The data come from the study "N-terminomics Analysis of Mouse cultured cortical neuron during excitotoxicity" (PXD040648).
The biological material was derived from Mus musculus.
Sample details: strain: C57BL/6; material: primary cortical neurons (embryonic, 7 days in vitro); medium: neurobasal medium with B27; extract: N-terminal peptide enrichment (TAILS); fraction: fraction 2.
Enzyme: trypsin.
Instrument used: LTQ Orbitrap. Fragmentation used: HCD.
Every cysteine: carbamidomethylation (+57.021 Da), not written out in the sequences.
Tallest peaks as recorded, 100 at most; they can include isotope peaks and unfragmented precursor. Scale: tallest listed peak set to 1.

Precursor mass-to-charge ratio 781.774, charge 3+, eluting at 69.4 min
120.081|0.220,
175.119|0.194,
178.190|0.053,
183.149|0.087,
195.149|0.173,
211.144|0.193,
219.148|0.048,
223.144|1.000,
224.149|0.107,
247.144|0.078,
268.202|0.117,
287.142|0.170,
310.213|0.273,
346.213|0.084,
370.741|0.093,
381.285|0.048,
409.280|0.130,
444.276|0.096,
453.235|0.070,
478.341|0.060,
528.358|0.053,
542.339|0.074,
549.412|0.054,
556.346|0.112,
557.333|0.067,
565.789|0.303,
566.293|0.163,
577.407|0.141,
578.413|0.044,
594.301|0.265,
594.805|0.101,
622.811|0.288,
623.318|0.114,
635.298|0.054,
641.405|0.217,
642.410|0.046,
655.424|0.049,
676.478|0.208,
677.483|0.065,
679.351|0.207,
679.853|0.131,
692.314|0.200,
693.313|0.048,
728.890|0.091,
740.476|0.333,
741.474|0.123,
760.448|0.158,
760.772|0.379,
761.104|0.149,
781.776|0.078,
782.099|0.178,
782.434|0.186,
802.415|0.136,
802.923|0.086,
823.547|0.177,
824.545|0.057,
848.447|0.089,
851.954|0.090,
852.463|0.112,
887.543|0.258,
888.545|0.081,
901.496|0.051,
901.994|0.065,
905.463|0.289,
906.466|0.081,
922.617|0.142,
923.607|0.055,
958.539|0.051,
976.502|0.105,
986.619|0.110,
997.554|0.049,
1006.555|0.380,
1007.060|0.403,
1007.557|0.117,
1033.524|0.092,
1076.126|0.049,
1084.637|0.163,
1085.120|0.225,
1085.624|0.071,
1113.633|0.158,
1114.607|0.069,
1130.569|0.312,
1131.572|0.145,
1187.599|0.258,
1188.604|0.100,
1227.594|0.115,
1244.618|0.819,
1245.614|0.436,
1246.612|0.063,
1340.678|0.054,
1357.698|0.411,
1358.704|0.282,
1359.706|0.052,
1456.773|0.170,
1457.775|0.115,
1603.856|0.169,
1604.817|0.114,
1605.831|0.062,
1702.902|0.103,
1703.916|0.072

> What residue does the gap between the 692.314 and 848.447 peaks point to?
The residue matching the gap of 156.133 is lysine (K) with dimethylation, residue mass 156.126.

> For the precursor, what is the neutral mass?
2342.300 Da, the result of (m/z minus 1.00728) times 3.

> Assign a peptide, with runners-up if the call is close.
[+28.0313]-M[+15.9949]K[+28.0313]PLVVFVLGGPGAGK[+28.0313]GTQCAR, probability 0.90

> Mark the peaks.
imm(F) at 120.081, y1 at 175.119, int. PL-CO at 183.149, int. PL at 211.144, int. VF-CO at 219.148, int. VF at 247.144, b2-CH4SO at 268.202, int. PLV at 310.213, int. VVF at 346.213, b6++ at 370.741, int. PLVV at 409.280, b7++ at 444.276, y8++ at 453.235, b4-CH4SO at 478.341, b4 at 542.339, int. PLVVF at 556.346, y11++ at 565.789, y11++ iso1 at 566.293, b5-CH4SO at 577.407, b5-CH4SO iso1 at 578.413, y12++ at 594.301, y12++ iso1 at 594.805, y13++ at 622.811, y13++ iso1 at 623.318, y5 at 635.298, b5 at 641.405, b5 iso1 at 642.410, b6-CH4SO at 676.478, b6-CH4SO iso1 at 677.483, y14++ at 679.351, y14++ iso1 at 679.853, y6 at 692.314, y6 iso1 at 693.313, y15++ at 728.890, b6 at 740.476, b6 iso1 at 741.474, prec+++ at 781.776, y16++ at 802.415, y16++ iso1 at 802.923, b7-CH4SO at 823.547, b7-CH4SO iso1 at 824.545, y7 at 848.447, y17++ at 851.954, y17++ iso1 at 852.463, b7 at 887.543, b7 iso1 at 888.545, y18++ at 901.496, y18++ iso1 at 901.994, y8 at 905.463, y8 iso1 at 906.466, b8-CH4SO at 922.617, y9 at 976.502, b8 at 986.619, y20-H2O++ at 997.554, y20++ at 1006.555, y20++ iso1 at 1007.060, y20++ iso2 at 1007.557, y10 at 1033.524, y21++ at 1084.637, y11 at 1130.569, y11 iso1 at 1131.572, y12 at 1187.599, y12 iso1 at 1188.604, y13-NH3 at 1227.594, y13 at 1244.618, y13 iso1 at 1245.614, y13 iso2 at 1246.612, y14-NH3 at 1340.678, y14 at 1357.698, y14 iso1 at 1358.704, y14 iso2 at 1359.706, y15 at 1456.773, y15 iso1 at 1457.775, y16 at 1603.856, y17 at 1702.902, y17 iso1 at 1703.916

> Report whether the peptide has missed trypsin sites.
Count: 0.

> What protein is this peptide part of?
UMP-CMP kinase (Cmpk1, Q9DBP5), residues 1 to 22.

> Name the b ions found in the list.
b4, b5, b6, b7 and b8.

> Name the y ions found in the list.
y1, y5, y6, y7, y8, y9, y10, y11, y12, y13, y14, y15, y16, y17, y18, y20 and y21.